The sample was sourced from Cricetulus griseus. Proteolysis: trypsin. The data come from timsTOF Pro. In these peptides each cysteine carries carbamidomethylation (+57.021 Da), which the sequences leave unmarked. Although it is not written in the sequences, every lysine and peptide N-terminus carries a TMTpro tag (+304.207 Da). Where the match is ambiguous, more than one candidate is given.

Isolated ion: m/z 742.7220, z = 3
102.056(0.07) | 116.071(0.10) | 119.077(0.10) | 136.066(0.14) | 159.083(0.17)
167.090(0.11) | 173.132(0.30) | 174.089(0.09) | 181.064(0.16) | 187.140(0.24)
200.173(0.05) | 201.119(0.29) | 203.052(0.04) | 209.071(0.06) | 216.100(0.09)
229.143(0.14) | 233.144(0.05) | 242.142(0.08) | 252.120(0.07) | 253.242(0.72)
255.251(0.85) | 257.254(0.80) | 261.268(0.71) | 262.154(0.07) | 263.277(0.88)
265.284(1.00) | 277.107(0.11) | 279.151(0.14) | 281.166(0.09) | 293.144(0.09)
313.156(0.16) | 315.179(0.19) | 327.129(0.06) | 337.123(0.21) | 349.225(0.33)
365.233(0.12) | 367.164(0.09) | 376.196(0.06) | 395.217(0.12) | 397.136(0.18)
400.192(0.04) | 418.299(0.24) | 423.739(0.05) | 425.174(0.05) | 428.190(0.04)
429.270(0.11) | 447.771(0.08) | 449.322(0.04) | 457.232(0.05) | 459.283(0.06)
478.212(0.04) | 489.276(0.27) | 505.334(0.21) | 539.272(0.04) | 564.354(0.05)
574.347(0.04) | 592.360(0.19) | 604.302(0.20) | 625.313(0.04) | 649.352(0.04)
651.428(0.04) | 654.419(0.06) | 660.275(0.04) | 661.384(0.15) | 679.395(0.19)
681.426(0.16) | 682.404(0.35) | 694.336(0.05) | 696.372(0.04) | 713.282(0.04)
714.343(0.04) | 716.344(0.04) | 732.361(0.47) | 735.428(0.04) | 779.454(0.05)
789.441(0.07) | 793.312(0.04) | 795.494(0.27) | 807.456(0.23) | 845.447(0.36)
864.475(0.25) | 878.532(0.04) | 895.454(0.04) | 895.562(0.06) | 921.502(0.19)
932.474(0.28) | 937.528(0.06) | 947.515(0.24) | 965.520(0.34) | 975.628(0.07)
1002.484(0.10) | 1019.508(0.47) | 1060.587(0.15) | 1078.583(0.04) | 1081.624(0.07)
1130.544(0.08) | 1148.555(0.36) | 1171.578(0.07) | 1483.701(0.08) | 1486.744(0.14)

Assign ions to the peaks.
y(2) at 262.154; y(3) at 376.196; y(4) at 489.276; y(5) at 604.302; y(6) at 732.361; y(7) at 845.447; y(8) at 932.474; y(9) at 1019.508; y(10) at 1148.555; b(1) at 418.299; b(2) at 505.334; b(3) at 592.360; b(4) at 679.395; b(5) at 807.456; b(6) at 864.475; b(7) at 965.520; y(6)-18 at 714.343; y(9)-17 at 1002.484; y(10)-18 at 1130.544; b(3)-18 at 574.347; b(4)-18 at 661.384; b(5)-18 at 789.441; b(7)-18 at 947.515; b(8)-18 at 1060.587; a(5) at 779.454; a(7) at 937.528; Imm-E at 102.056

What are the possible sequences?
#1 LSSSQGTIESSLQDINSR [99%]

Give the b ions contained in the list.
b1, b2, b3, b4, b5, b6 and b7.

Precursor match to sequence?
A theoretical m/z of 742.7226 puts the error at -0.8 ppm.